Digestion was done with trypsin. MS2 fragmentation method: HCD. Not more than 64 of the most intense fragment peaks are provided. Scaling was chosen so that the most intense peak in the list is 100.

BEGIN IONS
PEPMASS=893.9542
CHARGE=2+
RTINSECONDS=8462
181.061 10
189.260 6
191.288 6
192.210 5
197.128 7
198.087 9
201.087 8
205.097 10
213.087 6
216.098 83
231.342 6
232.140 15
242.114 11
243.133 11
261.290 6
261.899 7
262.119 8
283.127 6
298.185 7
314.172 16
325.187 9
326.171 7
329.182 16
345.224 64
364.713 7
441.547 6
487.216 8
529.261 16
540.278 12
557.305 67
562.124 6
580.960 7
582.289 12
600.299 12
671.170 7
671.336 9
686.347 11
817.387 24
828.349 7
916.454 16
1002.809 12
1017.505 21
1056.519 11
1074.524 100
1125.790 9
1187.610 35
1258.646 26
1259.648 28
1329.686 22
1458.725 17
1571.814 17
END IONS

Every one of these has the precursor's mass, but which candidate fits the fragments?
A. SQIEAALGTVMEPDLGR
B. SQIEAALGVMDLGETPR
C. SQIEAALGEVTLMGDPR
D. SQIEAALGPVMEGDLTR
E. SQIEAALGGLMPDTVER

A (SQIEAALGTVMEPDLGR).

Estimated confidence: high
Peak labels: 198.087 (b2-H2O) | 201.087 (internal EA) | 213.087 (internal PD) | 216.098 (b2) | 232.140 (y2) | 243.133 (internal IE) | 314.172 (internal IEA) | 326.171 (internal PDL) | 329.182 (b3) | 345.224 (y3) | 529.261 (b5) | 540.278 (y5-NH3) | 557.305 (y5) | 582.289 (b6-H2O) | 600.299 (b6) | 686.347 (y6) | 817.387 (y7) | 916.454 (y8) | 1017.505 (y9) | 1056.519 (y10-H2O) | 1074.524 (y10) | 1187.610 (y11) | 1258.646 (y12) | 1259.648 (y12+i) | 1329.686 (y13) | 1458.725 (y14) | 1571.814 (y15)